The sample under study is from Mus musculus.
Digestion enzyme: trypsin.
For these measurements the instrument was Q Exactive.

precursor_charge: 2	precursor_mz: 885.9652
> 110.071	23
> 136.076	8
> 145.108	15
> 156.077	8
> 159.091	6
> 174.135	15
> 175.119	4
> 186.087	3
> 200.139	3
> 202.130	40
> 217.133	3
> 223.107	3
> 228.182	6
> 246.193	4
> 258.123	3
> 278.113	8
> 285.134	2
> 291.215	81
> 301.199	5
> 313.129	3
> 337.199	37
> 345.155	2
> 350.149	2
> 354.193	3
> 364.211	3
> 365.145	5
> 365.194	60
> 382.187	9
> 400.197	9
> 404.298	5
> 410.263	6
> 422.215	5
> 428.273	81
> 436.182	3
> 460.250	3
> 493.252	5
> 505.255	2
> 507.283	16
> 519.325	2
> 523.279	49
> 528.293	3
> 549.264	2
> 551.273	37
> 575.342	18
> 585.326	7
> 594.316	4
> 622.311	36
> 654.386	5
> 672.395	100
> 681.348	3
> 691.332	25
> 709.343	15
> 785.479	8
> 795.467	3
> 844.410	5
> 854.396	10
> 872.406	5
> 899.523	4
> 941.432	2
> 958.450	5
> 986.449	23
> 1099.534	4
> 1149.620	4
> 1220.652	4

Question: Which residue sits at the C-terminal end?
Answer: It is lysine (K).

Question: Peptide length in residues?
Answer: Number of residues: 12.

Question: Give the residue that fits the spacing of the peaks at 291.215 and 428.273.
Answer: Gap 137.058: histidine (H), residue mass 137.059.

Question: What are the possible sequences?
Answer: [iTRAQ4plex]-GYWASYNIPFHK[iTRAQ4plex]
ID confidence: 99%
Alternatives: none in contention

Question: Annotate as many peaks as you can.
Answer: 291.215: y1, 428.273: y2, 575.342: y3, 672.395: y4, 785.479: y5, 899.523: y6, 1149.620: y8, 1220.652: y9, 202.130: b1, 365.194: b2, 551.273: b3, 622.311: b4, 709.343: b5, 872.406: b6, 986.449: b7, 1099.534: b8, 410.263: y2-H2O, 654.386: y4-H2O, 691.332: b5-H2O, 854.396: b6-H2O, 174.135: a1, 337.199: a2, 523.279: a3, 594.316: a4, 681.348: a5, 844.410: a6, 958.450: a7, 258.123: WA internal, 278.113: YN internal, 285.134: FH internal, 345.155: WAS internal, 350.149: YW internal, 365.145: SYN internal, 382.187: PFH internal, 436.182: ASYN internal, 110.071: immonium H, 136.076: immonium Y, 159.091: immonium W, 145.108: cleaved tag

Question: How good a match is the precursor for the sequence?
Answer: The theoretical m/z is 885.9639, which gives an error of +1.4 ppm.

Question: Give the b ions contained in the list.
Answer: b1, b2, b3, b4, b5, b6, b7 and b8.